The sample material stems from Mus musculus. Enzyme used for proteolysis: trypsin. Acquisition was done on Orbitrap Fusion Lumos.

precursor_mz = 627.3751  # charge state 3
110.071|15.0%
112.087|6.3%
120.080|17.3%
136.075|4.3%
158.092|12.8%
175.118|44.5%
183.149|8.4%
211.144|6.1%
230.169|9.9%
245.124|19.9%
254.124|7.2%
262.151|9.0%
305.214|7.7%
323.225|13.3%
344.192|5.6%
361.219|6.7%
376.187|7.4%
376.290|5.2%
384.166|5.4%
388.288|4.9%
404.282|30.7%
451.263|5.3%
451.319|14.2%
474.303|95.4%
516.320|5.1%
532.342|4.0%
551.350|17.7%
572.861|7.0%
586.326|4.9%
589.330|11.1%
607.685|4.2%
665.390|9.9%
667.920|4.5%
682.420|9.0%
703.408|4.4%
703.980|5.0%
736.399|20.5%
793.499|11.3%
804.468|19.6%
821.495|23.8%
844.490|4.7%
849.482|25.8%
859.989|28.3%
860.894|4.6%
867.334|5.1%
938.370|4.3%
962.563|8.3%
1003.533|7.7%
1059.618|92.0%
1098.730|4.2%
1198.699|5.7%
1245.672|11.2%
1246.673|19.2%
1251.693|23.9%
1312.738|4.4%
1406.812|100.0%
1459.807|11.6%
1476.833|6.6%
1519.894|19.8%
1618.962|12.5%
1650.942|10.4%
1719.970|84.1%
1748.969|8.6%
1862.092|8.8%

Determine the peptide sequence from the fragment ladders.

The precursor, m/z 627.3751 with charge state 3+, has neutral mass 1879.103 Da.

y ladder as read from the C-terminus, with water plus a proton (19.018) as the base:
y1 175.118: +156.100 = R
y2 262.151: +87.033 = S
y3 361.219: +99.068 = V
y4 474.303: +113.084 = L/I
y5 589.330: +115.027 = D
y6 736.399: +147.069 = F
y7 849.482: +113.083 = L/I
y8 962.563: +113.081 = L/I
y9 1059.618: +97.055 = P
y? 1476.833: +417.215 = an unread stretch
From the last y ion to the whole peptide (MH+): 403.28 = V with the terminal +304.21

Start at 1.007 (a proton) and follow the b series from the N-terminus:
b1 404.282: +403.275 = V with the terminal +304.21
b2 551.350: +147.068 = F
b3 665.390: +114.040 = N
b4 821.495: +156.105 = R
b? 1406.812: +585.317 = an unread stretch
b? 1519.894: +113.082 = L/I
b? 1618.962: +99.068 = V
Last b -> MH+ - H2O (whole peptide): 243.14 = a mass that would fit R + S

The sequence assigned to this spectrum is (+304.21)-VFNRPILFDIVSR, and its computed mass is 1879.100 Da. Caveat: nothing in these steps tells L from I.

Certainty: 0.99
Annotation:
y1	175.118
y2	262.151
y3	361.219
y4	474.303
y5	589.330
y6	736.399
y7	849.482
y8	962.563
y9	1059.618
y12	1476.833
b1	404.282
b2	551.350
b3	665.390
b4	821.495
b6++	516.320
b7++	572.861
b9	1406.812
b10	1519.894
b11	1618.962
y1-NH3	158.092
y2-NH3	245.124
y3-NH3	344.192
y10-NH3	1198.699
y11-NH3	1312.738
y12-NH3	1459.807
b4-NH3	804.468
b5-NH3++	451.263
b12-H2O++	844.490
a1	376.290
a4	793.499
int. PI-CO	183.149
int. PI	211.144
int. LFD	376.187
int. PILFD	586.326
imm. R-NH3	112.087
imm. F	120.080
whole tag	305.214